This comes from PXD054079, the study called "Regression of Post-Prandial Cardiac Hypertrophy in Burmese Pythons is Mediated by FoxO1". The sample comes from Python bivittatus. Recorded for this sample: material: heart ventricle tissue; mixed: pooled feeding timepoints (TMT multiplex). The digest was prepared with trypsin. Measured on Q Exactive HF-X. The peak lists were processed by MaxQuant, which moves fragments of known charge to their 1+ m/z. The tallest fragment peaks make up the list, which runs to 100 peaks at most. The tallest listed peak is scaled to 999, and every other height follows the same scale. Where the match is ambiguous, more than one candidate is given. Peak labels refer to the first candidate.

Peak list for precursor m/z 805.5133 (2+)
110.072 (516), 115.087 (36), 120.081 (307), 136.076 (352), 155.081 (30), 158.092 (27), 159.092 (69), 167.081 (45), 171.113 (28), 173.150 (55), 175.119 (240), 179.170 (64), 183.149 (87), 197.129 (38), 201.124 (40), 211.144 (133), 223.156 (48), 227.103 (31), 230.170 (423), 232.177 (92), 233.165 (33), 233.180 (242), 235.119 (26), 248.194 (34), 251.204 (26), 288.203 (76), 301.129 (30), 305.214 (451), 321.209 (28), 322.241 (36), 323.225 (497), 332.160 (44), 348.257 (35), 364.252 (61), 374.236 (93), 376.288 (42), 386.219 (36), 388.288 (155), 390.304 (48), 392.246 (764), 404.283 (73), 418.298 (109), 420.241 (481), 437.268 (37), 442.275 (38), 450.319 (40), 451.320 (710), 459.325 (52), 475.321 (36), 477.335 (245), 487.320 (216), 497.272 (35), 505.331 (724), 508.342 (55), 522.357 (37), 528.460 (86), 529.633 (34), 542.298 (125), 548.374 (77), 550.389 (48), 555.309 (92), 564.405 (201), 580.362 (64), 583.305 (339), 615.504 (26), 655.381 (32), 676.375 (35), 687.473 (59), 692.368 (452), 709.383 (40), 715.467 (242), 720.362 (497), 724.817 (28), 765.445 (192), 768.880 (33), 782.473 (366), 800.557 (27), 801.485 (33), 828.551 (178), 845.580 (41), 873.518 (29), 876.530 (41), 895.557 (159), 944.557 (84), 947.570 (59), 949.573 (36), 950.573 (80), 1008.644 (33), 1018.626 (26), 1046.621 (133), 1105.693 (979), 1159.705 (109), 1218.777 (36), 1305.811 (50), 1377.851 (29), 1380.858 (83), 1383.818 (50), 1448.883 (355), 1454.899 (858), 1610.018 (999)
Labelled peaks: y1 +K(+304.21) (451.320), y2 +L (564.405), y3 +W(+31.99) (782.473), y4 +I (895.557), y5 +L (1008.644), y6 +P (1105.693), y7 +I (1218.777), b1 +(+304.21)-S (392.246), b2 +I (505.331), b4 +PL (715.467), b5 +I (828.551), b6 +W(+31.99) (1046.621), b7 +L (1159.705), y3-NH3 (765.445), b2-H2O (487.320), a1 (364.252), a2 (477.335), a4 (687.473), a5 (800.557), a6 (1018.626), prec (1610.018), int. PLIW(+31.99) (542.298), int. PLIW(+31.99)L (655.381), imm. W (159.092), intact tag (305.214)
Best match: (+304.21)-SIPLIW(+31.99)LK(+304.21) (45%) or (+304.21)-SLPIIW(+31.99)LK(+304.21) (45%)
Neutral mass: 1609.012 Da